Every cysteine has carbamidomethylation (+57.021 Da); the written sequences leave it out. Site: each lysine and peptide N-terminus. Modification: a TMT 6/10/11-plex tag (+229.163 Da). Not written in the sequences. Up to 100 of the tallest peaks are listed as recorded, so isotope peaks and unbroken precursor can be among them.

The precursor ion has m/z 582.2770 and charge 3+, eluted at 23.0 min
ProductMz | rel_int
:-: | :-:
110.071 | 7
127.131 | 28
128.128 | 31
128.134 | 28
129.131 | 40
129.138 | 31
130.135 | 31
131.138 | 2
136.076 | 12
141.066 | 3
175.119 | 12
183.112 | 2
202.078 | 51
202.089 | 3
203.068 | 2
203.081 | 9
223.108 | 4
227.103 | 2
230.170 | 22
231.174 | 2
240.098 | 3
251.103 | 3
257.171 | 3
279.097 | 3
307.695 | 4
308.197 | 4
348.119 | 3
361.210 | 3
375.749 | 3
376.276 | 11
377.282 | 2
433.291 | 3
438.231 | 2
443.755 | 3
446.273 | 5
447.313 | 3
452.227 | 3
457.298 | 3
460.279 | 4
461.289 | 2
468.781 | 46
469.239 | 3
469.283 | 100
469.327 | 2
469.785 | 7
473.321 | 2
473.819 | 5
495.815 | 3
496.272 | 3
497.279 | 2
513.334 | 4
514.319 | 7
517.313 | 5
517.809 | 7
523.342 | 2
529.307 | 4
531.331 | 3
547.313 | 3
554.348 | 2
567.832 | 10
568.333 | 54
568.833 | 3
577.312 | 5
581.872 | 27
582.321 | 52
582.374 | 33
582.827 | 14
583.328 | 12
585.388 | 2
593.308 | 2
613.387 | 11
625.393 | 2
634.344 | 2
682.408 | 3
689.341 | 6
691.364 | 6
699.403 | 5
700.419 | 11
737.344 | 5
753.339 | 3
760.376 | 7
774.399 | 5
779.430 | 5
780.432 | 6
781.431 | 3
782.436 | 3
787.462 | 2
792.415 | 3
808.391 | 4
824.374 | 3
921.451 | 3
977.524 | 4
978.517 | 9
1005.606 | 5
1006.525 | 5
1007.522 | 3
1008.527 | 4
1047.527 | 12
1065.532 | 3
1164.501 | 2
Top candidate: MVSSGTEACM(+15.99)SAIR, probability 90%
Theoretical neutral mass: 1743.8157 Da
Share of listed intensity explained: 30%
Cleavages seen: 11 of 13
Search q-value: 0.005
Interpreted peaks:
m/z 129.131: tag reporter
m/z 129.138: tag reporter
m/z 128.128: tag reporter
m/z 130.135: tag reporter
m/z 128.134: tag reporter
m/z 127.131: tag reporter
m/z 230.170: cleaved tag
m/z 175.119: y1
m/z 760.376: y7-64
m/z 691.364: b5
m/z 689.341: y6-64
m/z 774.399: b6-18
m/z 446.273: y4
m/z 529.307: b3-18
m/z 460.279: b2
m/z 753.339: y6
m/z 547.313: b3
m/z 921.451: b7
m/z 824.374: y7
m/z 792.415: b6
m/z 361.210: b1
m/z 231.174: cleaved tag isotope
m/z 634.344: b4
m/z 593.308: y5
m/z 131.138: tag reporter

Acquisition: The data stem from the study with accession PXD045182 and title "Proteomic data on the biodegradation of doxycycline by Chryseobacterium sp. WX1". Taxon: Chryseobacterium sp. P567. Digestion: trypsin. Instrument: Orbitrap Exploris 480, HCD.